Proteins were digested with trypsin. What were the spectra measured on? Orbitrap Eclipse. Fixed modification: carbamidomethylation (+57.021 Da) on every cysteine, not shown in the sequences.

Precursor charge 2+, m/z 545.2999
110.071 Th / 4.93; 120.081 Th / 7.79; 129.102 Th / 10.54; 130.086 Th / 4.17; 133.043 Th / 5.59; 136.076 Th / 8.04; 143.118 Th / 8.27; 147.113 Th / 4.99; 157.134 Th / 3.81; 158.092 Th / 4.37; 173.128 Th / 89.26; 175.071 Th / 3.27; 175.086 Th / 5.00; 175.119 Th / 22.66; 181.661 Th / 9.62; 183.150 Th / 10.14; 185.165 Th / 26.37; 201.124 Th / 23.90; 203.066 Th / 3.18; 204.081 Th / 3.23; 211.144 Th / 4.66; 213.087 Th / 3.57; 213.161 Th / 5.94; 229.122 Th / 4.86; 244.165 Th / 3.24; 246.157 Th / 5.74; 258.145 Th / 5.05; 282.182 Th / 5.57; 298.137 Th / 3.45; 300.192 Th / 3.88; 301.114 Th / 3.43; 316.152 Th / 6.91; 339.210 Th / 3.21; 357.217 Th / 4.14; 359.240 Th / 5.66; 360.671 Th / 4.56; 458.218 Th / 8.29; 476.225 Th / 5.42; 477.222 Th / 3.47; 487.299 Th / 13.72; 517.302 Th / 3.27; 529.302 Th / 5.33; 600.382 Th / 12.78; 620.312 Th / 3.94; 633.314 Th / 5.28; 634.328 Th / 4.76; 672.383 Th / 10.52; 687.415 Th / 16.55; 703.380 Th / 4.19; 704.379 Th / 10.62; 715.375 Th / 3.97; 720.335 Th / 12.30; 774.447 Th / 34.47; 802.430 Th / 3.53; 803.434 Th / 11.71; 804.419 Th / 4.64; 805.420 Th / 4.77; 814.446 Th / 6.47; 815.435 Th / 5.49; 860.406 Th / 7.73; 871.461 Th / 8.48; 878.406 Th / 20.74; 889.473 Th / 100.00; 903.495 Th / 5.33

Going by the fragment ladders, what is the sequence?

The neutral mass is 1088.585 Da for the 2+ precursor at m/z 545.2999.

Reading from the C-terminal end, the y series starts at water plus a proton (19.018):
y1 175.119: +156.101 = R
y2 246.157: +71.038 = A
y3 359.240: +113.083 = L/I
y4 487.299: +128.059 = Q
y5 600.382: +113.083 = L/I
y6 687.415: +87.033 = S
y7 774.447: +87.032 = S
y8 889.473: +115.026 = D
Last y -> MH+ (whole peptide): 200.12 = possibly L/I + S, or T + V

Reading from the N-terminal end, the b series starts at a proton (1.007):
b2 201.124: +200.117 = possibly L/I + S, or T + V
b3 316.152: +115.028 = D

Reading, N- to C-terminus: [gap 200.117]DSSLQLAR (unresolved stretches are given as masses). Each L may be isoleucine.

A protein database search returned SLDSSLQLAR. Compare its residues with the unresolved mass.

SL accounts for the 200.117 gap (calc. 200.116).
Peptide mass: 1088.583 Da (calculated).

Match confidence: near certain, 99%
Fragment ions: 175.119 y1; 246.157 y2; 359.240 y3; 487.299 y4; 600.382 y5; 687.415 y6; 774.447 y7; 889.473 y8; 201.124 b2; 316.152 b3; 158.092 y1-NH3; 871.461 y8-H2O; 298.137 b3-H2O; 173.128 a2; 175.071 internal SS; 203.066 internal DS